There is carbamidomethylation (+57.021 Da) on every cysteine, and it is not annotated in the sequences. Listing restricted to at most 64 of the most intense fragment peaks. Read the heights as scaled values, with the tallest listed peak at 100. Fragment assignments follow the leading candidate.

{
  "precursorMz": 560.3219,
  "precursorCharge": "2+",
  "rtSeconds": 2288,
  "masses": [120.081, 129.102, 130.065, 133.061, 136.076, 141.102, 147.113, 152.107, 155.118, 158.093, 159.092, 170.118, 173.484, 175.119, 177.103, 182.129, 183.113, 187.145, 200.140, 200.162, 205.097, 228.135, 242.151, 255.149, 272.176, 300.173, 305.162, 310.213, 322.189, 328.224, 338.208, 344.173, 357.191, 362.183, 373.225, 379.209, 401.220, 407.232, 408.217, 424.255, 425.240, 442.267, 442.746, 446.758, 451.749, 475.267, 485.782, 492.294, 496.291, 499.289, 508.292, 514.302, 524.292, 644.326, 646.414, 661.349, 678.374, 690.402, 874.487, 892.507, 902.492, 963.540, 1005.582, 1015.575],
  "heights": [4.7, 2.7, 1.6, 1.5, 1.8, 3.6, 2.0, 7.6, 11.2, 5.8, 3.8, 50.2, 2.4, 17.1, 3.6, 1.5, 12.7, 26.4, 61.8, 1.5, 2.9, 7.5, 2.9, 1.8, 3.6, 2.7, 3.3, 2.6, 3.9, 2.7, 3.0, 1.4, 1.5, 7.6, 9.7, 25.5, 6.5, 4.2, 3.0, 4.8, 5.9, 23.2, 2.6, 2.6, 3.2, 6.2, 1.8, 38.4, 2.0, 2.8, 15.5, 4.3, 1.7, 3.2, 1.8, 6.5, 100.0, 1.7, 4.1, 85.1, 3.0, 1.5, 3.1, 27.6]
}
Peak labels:
mz,ion
120.08,immonium F
158.09,y1-NH3
159.09,immonium W
175.12,y1
177.10,internal GF-CO
200.14,a2
205.10,internal GF
228.14,b2
272.18,internal WL-CO
300.17,internal WL
305.16,y2-NH3
322.19,y2
328.22,internal LK(hib)
357.19,internal WLG
362.18,y3-NH3
373.23,internal K(hib)W-CO
379.21,y3
401.22,internal K(hib)W
424.26,b3-H2O
425.24,b3-NH3
442.27,b3
446.76,y6(2+)
475.27,y4-NH3
492.29,y4
514.30,internal LK(hib)W
661.35,y5-NH3
678.37,y5
892.51,y6
1005.58,y7
Assignment: NLK(hib)WLGFR (confidence 90%)
PTMs: hydroxyisobutyrylation on K3
Matched intensity: 68%
Protein: Cytoplasmic dynein 1 heavy chain 1 (Dync1h1, Q9JHU4)
Location: 750-757
Precursor neutral mass: 1118.629 Da
Order not shown by the fragments: none

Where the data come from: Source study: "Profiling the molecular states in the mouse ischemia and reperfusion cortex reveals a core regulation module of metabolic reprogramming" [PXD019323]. This sample is of Mus musculus origin. Protein cleavage by trypsin. Spectra from Q Exactive Plus, fragmentation method HCD.